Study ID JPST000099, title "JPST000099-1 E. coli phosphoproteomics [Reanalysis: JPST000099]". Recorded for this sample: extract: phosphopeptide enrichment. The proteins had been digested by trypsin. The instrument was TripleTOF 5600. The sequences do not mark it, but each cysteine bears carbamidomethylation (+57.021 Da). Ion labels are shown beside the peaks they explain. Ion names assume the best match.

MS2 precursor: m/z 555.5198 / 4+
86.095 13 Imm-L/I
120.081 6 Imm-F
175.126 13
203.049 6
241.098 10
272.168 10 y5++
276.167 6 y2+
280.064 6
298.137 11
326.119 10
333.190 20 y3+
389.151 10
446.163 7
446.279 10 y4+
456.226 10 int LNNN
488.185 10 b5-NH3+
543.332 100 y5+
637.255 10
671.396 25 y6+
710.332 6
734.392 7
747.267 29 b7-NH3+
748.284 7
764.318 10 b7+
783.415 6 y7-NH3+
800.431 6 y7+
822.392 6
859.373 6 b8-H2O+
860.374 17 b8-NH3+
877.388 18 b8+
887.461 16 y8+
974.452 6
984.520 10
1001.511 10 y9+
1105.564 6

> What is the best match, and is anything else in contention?
  FDGNACVLLNNNSEQPIGTR - 0.99

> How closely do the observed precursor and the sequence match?
The theoretical m/z is 555.5182, which gives an error of +2.9 ppm.

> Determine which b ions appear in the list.
b7 and b8.